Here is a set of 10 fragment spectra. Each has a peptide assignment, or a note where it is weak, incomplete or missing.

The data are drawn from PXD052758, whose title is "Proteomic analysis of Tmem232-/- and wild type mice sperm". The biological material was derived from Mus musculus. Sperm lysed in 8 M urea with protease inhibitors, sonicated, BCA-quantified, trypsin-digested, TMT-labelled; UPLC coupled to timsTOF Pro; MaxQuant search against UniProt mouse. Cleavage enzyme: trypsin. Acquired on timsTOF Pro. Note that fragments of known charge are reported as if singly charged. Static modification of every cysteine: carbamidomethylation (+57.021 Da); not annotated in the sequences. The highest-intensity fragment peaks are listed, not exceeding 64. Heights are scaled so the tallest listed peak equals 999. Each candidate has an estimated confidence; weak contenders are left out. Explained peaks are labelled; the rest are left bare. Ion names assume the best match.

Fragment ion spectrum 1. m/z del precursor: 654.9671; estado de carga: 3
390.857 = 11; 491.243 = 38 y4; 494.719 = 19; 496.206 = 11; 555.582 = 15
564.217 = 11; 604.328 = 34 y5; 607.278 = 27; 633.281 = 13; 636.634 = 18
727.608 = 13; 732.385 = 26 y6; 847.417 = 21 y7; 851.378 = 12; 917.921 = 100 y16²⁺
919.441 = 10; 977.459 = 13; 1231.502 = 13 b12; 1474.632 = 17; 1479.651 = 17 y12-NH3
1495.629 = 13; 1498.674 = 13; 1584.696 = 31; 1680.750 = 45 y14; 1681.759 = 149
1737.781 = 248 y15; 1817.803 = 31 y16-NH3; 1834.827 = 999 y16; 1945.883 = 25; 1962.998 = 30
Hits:
1) GAPGPSTCMKEN(deam)QLESQK 90%
Elemental formula: C79H131N23O31S2
Explained intensity: 78%
Bond coverage: 7 of 17
Neutral mass: 1961.879 Da

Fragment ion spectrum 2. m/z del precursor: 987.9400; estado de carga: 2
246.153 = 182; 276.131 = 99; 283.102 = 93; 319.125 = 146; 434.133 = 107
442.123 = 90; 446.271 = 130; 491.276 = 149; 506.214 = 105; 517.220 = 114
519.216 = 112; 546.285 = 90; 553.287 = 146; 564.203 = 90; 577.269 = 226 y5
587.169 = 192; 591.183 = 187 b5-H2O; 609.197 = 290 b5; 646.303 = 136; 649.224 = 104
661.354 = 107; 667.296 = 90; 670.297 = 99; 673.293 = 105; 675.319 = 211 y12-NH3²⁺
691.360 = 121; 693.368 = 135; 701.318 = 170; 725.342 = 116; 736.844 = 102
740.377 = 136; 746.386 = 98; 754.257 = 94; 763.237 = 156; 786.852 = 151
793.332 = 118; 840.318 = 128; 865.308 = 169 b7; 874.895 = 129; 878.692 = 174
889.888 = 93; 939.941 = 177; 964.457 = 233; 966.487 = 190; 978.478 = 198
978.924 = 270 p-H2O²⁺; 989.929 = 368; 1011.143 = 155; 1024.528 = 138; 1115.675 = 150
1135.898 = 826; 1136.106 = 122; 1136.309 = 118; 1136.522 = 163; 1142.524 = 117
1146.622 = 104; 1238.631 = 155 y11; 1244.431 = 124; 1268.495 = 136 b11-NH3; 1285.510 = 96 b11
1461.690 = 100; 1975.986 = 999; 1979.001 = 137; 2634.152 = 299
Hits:
1) EN(deam)GCFQQSGYLLNNAMK 40%
Neutral mass: 1973.865 Da

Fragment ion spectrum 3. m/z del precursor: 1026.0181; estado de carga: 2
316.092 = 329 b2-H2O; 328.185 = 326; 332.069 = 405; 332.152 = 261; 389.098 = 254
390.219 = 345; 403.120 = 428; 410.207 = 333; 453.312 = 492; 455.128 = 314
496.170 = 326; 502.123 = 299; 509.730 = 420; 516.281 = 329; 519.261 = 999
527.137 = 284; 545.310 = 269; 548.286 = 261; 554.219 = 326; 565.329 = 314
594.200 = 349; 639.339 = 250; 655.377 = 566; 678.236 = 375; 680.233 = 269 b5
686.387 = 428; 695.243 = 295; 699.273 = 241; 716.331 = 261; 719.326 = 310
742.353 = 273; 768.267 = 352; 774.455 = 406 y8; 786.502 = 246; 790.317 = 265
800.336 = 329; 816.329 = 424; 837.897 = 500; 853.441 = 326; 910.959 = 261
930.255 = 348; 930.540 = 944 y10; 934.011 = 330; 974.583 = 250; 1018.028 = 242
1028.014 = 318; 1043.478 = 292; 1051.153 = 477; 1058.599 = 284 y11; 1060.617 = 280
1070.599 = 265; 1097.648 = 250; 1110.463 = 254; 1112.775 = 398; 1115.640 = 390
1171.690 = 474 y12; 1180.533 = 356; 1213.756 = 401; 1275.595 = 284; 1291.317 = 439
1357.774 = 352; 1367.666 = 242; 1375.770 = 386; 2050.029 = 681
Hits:
1) W(diox)DCVSSILQVGGTIIGSAR 35%
Neutral mass: 2050.022 Da

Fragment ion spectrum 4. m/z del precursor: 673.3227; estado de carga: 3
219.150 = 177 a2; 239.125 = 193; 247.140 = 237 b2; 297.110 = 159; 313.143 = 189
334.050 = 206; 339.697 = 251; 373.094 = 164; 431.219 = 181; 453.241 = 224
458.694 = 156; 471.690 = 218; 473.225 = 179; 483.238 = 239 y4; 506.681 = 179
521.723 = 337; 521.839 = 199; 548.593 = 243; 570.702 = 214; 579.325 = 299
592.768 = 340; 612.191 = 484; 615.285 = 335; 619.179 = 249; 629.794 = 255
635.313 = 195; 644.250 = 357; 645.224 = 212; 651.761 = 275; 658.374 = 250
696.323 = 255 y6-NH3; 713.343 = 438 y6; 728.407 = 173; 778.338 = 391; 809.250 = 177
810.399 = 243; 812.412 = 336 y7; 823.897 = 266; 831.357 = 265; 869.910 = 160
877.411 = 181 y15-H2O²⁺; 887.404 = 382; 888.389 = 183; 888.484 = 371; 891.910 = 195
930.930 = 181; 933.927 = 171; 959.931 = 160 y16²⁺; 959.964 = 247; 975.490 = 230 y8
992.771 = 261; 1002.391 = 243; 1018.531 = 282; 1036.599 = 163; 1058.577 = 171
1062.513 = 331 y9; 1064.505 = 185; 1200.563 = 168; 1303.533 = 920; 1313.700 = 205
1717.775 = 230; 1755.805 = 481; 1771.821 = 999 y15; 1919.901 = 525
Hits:
1) VFENTDLHSYVVMNHGR 85%
Elemental formula: C88H132N26O27S
Explained intensity: 21%
Bond coverage: 7 of 16
Neutral mass: 2016.946 Da

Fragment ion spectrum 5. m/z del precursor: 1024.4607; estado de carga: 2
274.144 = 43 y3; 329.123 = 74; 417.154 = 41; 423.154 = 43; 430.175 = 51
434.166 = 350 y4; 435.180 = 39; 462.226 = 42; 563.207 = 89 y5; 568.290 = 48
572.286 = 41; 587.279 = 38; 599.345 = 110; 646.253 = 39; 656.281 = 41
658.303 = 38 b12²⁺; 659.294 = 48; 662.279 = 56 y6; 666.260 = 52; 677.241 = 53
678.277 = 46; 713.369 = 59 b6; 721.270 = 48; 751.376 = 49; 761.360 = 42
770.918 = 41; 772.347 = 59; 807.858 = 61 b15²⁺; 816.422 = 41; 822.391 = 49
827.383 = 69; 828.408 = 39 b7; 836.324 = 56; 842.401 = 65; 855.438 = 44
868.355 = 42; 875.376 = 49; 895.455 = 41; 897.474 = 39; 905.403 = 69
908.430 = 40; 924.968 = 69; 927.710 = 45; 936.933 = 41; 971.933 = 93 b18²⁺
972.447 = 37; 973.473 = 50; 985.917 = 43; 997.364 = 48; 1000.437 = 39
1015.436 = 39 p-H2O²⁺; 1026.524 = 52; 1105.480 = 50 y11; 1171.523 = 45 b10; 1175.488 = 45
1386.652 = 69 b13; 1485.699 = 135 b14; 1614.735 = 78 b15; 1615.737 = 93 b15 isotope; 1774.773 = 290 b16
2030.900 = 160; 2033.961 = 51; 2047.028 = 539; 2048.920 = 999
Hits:
1) HPHDIIDDIN(deam)SGAVECPAS 98%
Elemental formula: C85H130N24O33S
Explained intensity: 30%
Bond coverage: 10 of 18
Neutral mass: 2046.907 Da

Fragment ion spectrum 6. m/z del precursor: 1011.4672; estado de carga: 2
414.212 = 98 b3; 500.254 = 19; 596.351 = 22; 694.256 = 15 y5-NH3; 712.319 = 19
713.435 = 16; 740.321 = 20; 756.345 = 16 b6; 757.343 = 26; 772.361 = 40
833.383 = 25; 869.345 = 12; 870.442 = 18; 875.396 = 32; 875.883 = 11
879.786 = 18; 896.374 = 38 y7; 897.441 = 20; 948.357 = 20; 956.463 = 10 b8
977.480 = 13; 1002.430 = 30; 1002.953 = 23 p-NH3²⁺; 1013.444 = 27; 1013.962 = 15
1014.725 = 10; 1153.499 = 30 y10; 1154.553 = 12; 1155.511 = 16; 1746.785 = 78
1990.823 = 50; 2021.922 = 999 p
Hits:
1) YLHNNNISAVGQNDFCR 85%
Elemental formula: C85H128N28O28S
Explained intensity: 68%
Bond coverage: 5 of 16
Neutral mass: 2020.920 Da

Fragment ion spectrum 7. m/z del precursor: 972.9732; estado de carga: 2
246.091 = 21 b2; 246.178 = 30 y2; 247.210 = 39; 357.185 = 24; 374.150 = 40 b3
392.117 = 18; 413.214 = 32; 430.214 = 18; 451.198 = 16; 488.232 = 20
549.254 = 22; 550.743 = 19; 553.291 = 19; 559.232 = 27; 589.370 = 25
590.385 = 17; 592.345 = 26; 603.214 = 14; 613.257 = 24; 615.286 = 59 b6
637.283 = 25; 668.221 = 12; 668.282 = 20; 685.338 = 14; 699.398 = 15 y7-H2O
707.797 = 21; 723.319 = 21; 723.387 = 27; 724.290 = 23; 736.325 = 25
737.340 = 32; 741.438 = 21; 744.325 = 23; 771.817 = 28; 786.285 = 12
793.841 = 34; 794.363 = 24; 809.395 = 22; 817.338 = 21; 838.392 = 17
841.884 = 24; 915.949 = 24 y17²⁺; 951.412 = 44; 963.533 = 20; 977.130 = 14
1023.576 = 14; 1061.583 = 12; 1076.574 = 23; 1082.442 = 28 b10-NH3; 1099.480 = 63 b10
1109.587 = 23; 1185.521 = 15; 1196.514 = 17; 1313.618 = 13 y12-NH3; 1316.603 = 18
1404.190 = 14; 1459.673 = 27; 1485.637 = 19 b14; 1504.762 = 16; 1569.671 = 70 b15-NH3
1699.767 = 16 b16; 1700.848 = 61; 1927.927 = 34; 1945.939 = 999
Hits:
1) NMQIGASLFDEEGATIVK and a sodium ion in place of a proton (+21.982 Da), position not fixed by the fragments 40%
Neutral mass: 1943.932 Da

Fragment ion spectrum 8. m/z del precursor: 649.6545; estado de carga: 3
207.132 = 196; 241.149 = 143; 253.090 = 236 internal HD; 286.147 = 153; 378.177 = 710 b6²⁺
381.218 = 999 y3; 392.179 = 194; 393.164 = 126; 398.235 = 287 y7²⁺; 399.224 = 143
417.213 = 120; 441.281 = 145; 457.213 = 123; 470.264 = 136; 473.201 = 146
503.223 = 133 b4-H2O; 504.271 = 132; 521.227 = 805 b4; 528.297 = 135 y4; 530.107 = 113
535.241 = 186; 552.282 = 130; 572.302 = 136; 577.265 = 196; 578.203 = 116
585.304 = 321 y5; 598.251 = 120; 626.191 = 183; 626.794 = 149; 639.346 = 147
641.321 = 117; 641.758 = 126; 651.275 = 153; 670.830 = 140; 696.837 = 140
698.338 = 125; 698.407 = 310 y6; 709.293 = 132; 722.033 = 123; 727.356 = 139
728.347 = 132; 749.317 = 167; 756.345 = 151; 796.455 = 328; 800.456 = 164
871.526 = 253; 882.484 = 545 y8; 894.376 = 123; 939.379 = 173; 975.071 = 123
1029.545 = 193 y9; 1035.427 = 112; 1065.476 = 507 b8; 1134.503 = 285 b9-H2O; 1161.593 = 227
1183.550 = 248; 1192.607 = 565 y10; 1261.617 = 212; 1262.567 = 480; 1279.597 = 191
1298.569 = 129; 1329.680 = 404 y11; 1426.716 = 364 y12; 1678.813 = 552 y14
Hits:
1) (+26)-ELHDPHYFSPIGFPHK 75%
Neutral mass: 1945.942 Da

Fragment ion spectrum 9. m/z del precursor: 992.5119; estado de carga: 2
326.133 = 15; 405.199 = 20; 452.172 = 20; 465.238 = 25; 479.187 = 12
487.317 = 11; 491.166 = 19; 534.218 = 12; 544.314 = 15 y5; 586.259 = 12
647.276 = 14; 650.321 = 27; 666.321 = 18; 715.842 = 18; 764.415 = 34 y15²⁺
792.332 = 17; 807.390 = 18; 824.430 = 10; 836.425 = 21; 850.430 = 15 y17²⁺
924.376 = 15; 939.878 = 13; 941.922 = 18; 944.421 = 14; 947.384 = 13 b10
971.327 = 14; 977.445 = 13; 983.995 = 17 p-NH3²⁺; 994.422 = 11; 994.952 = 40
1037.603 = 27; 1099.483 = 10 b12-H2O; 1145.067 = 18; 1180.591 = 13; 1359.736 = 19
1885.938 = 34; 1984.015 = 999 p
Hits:
1) VNAGDQPGADLGPLITPQAK with a sodium ion in place of a proton (+21.982 Da) (unlocalised) 40%
Neutral mass: 1983.009 Da

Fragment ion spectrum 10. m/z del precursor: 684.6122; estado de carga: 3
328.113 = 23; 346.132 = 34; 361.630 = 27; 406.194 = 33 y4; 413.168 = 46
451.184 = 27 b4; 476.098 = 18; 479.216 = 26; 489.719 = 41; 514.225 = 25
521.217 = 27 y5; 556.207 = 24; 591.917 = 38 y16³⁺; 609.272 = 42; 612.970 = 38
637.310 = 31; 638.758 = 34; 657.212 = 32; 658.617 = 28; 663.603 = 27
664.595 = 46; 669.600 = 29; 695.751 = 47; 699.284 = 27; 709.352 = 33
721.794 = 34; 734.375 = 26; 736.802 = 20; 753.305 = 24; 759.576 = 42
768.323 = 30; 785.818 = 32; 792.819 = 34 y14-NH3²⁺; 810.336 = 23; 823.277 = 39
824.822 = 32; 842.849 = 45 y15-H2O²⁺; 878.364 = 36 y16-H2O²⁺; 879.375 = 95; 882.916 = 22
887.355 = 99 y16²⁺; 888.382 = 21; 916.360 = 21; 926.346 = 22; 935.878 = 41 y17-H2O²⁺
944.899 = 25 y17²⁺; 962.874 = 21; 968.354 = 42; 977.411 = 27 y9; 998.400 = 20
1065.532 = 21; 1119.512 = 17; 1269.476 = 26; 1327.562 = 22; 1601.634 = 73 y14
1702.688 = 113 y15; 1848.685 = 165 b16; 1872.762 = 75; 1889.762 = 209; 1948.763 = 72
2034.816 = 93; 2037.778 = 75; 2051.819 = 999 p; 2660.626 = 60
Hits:
1) YDATMVEINPMVEDSDGK, carrying a calcium ion in place of two protons (+37.947 Da) at an undetermined site 40%
Neutral mass: 2050.815 Da